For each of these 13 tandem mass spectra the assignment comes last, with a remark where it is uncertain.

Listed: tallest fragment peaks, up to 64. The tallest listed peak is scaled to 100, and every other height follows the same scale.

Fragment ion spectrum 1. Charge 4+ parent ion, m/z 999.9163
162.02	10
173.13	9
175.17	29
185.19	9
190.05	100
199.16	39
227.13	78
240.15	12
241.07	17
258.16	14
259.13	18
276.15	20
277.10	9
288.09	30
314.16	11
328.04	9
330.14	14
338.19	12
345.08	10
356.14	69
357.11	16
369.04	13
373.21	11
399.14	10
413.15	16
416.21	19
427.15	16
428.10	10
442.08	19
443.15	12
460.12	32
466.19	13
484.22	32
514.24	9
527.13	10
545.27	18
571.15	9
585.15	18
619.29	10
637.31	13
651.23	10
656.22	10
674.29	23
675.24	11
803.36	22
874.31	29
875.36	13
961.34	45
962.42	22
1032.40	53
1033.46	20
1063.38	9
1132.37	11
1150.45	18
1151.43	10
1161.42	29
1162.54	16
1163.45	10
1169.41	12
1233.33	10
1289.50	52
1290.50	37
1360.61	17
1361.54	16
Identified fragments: nothing assigned
Peptide matches: not identified

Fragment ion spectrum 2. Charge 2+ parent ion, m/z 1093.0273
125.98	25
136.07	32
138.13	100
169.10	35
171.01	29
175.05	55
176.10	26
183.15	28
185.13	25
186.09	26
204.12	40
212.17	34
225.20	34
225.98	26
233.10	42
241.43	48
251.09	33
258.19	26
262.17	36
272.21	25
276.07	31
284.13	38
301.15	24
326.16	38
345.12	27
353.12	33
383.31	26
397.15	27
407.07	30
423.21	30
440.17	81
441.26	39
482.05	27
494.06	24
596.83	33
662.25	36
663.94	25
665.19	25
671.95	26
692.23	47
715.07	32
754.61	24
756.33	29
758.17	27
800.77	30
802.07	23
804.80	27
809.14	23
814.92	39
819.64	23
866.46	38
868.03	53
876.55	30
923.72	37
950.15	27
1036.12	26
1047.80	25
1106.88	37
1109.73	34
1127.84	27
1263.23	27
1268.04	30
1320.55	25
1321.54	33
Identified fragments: nothing assigned
Peptide matches: no confident match

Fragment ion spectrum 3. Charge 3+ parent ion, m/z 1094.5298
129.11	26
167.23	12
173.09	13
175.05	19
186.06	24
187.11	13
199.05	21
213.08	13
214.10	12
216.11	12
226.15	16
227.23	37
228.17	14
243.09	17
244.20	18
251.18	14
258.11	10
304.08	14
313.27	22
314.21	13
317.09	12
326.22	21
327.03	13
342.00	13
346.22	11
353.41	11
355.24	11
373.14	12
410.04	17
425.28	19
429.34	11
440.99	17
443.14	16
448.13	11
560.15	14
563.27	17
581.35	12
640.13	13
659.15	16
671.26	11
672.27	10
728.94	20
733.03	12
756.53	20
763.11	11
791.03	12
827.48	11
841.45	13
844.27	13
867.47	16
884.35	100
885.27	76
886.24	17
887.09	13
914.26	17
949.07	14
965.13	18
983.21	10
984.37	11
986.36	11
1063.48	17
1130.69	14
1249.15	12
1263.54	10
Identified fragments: nothing assigned
Peptide matches: unidentified

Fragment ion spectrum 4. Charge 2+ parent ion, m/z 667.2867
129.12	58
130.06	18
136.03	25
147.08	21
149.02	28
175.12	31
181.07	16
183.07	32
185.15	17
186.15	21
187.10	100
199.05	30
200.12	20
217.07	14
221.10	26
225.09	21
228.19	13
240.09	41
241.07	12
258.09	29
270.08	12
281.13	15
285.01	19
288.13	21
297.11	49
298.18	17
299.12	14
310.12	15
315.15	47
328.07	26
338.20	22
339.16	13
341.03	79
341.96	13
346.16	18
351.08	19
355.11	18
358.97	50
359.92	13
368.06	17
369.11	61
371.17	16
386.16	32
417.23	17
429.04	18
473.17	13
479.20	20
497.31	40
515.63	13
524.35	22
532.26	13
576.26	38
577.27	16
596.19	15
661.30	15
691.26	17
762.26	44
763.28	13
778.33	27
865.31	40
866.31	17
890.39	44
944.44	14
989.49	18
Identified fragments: y1 (175.12); y2 (288.13); y5 (576.26); y6 (691.26); y6²⁺ (346.16); y7 (778.33); y8 (865.31); y2-H2O (270.08); b3-H3PO4 (258.09); b4-H3PO4 (371.17); a3 (328.07); y5 M+1 (577.27); y8 M+1 (866.31)
Peptide matches:
- TSS(+79.97)LSSDSSNLR [weak, 40%]
- TS(+79.97)SLSSDSSNLR [very weak, 30%]
- T(+79.97)SSLSSDSSNLR [very weak, 20%]
Positional isomers that this scan does not fully resolve.
Organism: Mus musculus

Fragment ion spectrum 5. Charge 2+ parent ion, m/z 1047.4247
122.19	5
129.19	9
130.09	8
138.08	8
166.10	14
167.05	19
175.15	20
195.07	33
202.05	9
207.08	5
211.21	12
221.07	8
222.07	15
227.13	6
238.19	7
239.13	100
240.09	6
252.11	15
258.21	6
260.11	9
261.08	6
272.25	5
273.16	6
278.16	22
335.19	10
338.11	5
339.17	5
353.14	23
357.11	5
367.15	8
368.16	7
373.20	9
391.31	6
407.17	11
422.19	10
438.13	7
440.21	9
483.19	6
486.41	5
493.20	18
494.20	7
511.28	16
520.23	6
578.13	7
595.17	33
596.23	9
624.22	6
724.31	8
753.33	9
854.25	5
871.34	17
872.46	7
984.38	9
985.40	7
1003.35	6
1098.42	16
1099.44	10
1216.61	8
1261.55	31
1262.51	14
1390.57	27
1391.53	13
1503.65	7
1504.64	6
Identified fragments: y1 (175.15); y2 (278.16); y3 (407.17); y5 (595.17); y6 (724.31); y7 (871.34); y8 (984.38); y9 (1098.42); y10 (1261.55); y11 (1390.57); y12 (1503.65); b2 (239.13); b3 (353.14); y2-H2O (260.11); y5-NH3 (578.13); y7-NH3 (854.25); b2-H2O (221.07); b2-NH3 (222.07); b3-H2O (335.19); b4-H3PO4 (422.19); b5-H3PO4 (493.20); a2 (211.21); b5-H3PO4 M+1 (494.20); y5 M+1 (596.23); y7 M+1 (872.46); y8 M+1 (985.40); y9 M+1 (1099.44); y10 M+1 (1262.51); y11 M+1 (1391.53); y12 M+1 (1504.64)
Peptide matches:
- THNS(+79.97)ALEYNIFEGMECR [weak, 60%]
- THNSALEY(+79.97)NIFEGMECR [very weak, 35%]
Positional isomers that this scan does not fully resolve.
Organism: Mus musculus

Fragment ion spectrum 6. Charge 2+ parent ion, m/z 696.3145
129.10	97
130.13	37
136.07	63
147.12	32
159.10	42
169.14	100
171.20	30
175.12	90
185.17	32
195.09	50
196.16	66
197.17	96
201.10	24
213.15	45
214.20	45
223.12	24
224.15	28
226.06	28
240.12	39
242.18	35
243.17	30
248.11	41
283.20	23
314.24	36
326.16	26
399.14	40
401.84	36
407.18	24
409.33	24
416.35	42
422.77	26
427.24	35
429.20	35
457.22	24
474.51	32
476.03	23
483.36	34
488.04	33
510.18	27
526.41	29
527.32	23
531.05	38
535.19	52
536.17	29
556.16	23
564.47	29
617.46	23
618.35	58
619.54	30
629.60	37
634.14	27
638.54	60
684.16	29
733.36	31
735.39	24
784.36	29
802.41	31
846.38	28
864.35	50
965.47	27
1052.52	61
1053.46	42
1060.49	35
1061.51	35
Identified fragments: y1 (175.12); y3 (416.35); y5 (618.35); y6 (733.36); b2 (242.18); y7-H3PO4 (802.41); y8-H3PO4 (965.47); y9-H3PO4 (1052.52); b2-H2O (224.15); a2 (214.20); Y immonium (136.07); y5 M+1 (619.54); y9-H3PO4 M+1 (1053.46)
Peptide matches:
- QLSYS(+79.97)DSDLKR [strong, 95%]
Precursor error: +1.1 ppm | Matched intensity: 24% | Bond coverage: 5 of 10 | Organism: Mus musculus | Order not fixed by the main ion series: Q1-L2, S3-S5, S7-D8, L9-K10

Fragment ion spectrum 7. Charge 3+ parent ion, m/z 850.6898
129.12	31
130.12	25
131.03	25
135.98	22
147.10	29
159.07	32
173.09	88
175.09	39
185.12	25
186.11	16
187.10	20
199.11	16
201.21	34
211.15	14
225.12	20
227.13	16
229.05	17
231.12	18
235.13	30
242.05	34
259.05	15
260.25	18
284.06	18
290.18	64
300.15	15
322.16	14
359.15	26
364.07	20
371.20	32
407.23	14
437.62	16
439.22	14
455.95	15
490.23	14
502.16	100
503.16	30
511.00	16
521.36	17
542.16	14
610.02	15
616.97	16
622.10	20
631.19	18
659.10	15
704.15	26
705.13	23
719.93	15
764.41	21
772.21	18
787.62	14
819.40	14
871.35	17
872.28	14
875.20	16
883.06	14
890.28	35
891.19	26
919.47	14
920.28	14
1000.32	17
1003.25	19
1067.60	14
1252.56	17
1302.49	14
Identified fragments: nothing assigned
Peptide matches: not identified

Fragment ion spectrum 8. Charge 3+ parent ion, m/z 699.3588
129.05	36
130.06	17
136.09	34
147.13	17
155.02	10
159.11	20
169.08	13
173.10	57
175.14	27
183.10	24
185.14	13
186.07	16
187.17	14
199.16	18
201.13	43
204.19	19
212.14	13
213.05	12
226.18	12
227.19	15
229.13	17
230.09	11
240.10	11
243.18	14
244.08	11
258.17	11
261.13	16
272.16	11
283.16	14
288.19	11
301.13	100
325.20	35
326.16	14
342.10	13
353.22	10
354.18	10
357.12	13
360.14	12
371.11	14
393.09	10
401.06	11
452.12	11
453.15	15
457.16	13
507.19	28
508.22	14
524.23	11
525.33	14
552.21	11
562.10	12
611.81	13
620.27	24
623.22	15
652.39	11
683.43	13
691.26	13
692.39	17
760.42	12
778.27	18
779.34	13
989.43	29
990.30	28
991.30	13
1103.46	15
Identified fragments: nothing assigned
Peptide matches: no confident match

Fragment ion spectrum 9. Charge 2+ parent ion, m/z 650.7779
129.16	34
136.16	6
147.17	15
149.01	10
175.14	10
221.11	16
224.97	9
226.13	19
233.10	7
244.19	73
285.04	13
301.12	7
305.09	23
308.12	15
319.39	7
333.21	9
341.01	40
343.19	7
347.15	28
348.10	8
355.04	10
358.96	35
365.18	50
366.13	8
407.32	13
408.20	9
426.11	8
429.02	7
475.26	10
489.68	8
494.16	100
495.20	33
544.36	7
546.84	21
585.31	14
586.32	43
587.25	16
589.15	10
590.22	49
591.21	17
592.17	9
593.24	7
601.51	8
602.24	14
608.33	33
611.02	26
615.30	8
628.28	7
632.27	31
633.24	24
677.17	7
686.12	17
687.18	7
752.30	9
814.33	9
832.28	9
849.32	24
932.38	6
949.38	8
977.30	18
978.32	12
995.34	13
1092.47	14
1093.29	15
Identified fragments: y1 (147.17); y2 (244.19); y3 (407.32); y4 (544.36); y5 (615.30); y5²⁺ (308.12); y6²⁺ (365.18); y7 (832.28); b2 (226.13); b5 (686.12); y1-H2O (129.16); Y immonium (136.16); b5 M+1 (687.18)
Peptide matches:
- KPY(+79.97)CNAHYPK [very strong, 99%]
Precursor error: -4.5 ppm | Matched intensity: 24% | Bond coverage: 8 of 9 | Order not fixed by the main ion series: K1-P2

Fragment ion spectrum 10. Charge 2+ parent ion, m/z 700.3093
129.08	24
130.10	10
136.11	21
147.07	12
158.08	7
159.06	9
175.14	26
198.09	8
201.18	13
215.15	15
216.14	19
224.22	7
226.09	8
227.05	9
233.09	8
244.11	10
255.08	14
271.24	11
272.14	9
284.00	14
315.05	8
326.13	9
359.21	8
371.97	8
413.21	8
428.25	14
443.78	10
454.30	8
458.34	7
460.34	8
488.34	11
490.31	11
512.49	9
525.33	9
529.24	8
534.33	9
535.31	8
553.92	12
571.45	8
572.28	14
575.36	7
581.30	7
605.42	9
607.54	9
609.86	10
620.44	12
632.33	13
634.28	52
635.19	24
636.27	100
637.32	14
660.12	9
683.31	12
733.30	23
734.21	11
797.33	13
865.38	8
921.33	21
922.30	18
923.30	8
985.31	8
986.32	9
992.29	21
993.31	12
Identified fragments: y1 (147.07); y7²⁺ (428.25); y11²⁺ (636.27); b3 (359.21); b4 (488.34); b6 (632.33); b7 (733.30); y1-H2O (129.08); b2-NH3 (227.05); a2 (216.14); a4 (460.34); b2 or y2 (244.11); b7 M+1 (734.21)
Peptide matches:
- QDDEGSTS(+79.97)KKPK [weak, 50%]
- QDDEGST(+79.97)SKKPK [very weak, 20%]
- QDDEGS(+79.97)TSKKPK [very weak, 15%]
- GASQAGM(+15.99)TGYGMPR [very weak, 10%]
Organism: Mus musculus

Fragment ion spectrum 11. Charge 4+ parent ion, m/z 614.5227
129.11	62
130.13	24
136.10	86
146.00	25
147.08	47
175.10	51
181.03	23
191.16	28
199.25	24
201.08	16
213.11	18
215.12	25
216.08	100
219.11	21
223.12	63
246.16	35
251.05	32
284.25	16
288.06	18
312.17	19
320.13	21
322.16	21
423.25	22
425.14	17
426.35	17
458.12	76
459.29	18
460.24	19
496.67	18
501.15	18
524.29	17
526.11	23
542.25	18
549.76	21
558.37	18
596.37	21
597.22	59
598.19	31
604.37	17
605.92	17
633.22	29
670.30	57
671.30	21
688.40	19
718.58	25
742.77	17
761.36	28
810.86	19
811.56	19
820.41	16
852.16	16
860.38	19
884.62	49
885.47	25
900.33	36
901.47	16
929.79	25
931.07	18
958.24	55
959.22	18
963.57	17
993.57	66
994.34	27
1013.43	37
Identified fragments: nothing assigned
Peptide matches: unidentified

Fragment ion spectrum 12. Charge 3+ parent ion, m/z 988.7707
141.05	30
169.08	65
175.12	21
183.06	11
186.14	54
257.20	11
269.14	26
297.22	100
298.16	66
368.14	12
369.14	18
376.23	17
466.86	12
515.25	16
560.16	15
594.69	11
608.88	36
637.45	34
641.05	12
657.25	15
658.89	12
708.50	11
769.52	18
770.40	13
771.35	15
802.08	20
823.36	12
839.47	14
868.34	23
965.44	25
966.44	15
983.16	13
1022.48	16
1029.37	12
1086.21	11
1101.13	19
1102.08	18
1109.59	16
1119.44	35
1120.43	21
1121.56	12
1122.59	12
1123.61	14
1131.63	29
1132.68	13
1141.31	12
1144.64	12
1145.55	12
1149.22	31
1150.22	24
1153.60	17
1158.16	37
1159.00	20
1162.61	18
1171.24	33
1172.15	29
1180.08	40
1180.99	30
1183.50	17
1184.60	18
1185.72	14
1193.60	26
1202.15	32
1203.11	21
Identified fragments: nothing assigned
Peptide matches: no peptide assigned

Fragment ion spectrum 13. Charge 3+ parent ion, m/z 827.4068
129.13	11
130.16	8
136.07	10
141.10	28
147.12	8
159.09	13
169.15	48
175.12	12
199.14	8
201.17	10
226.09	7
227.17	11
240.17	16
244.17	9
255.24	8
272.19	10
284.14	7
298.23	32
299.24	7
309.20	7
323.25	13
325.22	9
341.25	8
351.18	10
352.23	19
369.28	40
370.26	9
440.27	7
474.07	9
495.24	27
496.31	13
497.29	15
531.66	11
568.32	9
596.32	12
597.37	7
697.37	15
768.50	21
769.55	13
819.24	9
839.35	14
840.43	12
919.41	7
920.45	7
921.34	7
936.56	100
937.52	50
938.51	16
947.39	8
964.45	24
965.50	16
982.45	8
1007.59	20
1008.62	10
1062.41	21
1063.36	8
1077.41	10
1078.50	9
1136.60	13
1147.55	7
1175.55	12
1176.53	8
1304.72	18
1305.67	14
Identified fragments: nothing assigned
Peptide matches: no reliable match

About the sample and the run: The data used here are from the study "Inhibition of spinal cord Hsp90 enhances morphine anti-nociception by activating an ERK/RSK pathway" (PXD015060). The sample is from Mus musculus. Mass spectrometer: Orbitrap Fusion Lumos. Expect fragment mass errors of up to 0.5 m/z.